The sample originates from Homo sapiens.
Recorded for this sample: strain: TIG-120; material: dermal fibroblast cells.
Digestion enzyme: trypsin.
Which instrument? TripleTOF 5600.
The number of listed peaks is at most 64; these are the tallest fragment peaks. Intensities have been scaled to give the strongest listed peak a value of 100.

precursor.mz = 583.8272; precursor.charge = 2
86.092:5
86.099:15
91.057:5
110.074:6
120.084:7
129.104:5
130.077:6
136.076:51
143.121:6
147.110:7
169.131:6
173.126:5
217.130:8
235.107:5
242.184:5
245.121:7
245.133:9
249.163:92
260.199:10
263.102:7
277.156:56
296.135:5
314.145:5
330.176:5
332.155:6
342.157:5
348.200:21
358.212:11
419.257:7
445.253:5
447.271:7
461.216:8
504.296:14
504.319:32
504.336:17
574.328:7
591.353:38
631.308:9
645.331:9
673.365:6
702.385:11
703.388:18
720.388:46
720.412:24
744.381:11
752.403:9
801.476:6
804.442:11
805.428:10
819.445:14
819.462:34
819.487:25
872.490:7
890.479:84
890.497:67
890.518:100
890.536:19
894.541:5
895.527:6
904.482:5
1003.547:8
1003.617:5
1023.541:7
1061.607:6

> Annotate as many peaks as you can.
260.199 (y2) | 504.319 (y4) | 591.353 (y5) | 720.388 (y6) | 819.462 (y7) | 890.497 (y8) | 277.156 (b2) | 574.328 (y5-NH3) | 702.385 (y6-H2O) | 872.490 (y8-H2O) | 330.176 (b3-H2O) | 645.331 (b6-H2O) | 249.163 (a2) | 358.212 (internal PFL) | 86.099 (imm(L/I)) | 136.076 (imm(Y))

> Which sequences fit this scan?
YLAVESPFLK
Conf.: 99%